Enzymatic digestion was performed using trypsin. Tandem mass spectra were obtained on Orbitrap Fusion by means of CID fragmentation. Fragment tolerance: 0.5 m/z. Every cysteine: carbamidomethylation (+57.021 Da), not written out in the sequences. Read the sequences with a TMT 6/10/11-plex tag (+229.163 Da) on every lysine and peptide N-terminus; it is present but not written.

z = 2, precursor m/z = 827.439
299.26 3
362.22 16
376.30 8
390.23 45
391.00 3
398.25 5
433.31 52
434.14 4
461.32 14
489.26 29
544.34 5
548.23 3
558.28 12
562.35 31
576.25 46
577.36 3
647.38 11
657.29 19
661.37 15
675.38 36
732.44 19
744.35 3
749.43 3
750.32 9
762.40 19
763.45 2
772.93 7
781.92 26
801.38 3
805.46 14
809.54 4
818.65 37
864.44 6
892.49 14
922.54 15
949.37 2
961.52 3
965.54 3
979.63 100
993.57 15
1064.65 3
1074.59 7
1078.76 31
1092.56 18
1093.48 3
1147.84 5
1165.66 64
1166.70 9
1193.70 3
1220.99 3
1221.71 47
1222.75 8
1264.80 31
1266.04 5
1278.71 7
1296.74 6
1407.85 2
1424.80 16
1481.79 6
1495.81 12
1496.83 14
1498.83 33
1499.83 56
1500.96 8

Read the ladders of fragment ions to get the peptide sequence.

Converting the precursor at m/z 827.439 (2+) to neutral mass gives 1652.863 Da.

Stepping through the y ions from the C-terminus, beginning from water plus a proton (19.018):
y1 376.30: +357.28 = K(+229.16)
y2 433.31: +57.01 = G
y3 562.35: +129.04 = E
y4 661.37: +99.02 = V
y5 762.40: +101.03 = T
y6 922.54: +160.14 = C(+57.02)
y7 979.63: +57.09 = G
y8 1078.76: +99.13 = V
y9 1165.66: +86.90 = S
y10 1264.80: +99.14 = V
Between the last y ion and the whole peptide (MH+): 389.07 = C(+57.02) with the terminal +229.16

b series, read from the N-terminus, beginning at a proton (1.007):
b1 390.23: +389.22 = C(+57.02) with the terminal +229.16
b2 489.26: +99.03 = V
b3 576.25: +86.99 = S
b4 675.38: +99.13 = V
b5 732.44: +57.06 = G
b6 892.49: +160.05 = C(+57.02)
b7 993.57: +101.08 = T
b8 1092.56: +98.99 = V
b9 1221.71: +129.15 = E
b10 1278.71: +57.00 = G
Step from the last b ion to MH+ less water: 357.15 = K(+229.16)

For the matched peptide, CVSVGCTVEGK, the calculated mass is 1652.863 Da.

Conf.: secure
What each peak is: 362.22 a1, 376.30 y1, 390.23 b1, 433.31 y2, 434.14 y2+i, 461.32 a2, 489.26 b2, 544.34 y3-H2O, 548.23 a3, 558.28 b3-H2O, 562.35 y3, 576.25 b3, 577.36 b3+i, 647.38 a4, 657.29 b4-H2O, 661.37 y4, 675.38 b4, 732.44 b5, 762.40 y5, 763.45 y5+i, 818.65 p-H2O^2, 864.44 a6, 892.49 b6, 922.54 y6, 961.52 y7-H2O, 965.54 a7, 979.63 y7, 993.57 b7, 1064.65 a8, 1074.59 b8-H2O, 1078.76 y8, 1092.56 b8, 1093.48 b8+i, 1165.66 y9, 1166.70 y9+i, 1193.70 a9, 1221.71 b9, 1222.75 b9+i, 1264.80 y10, 1278.71 b10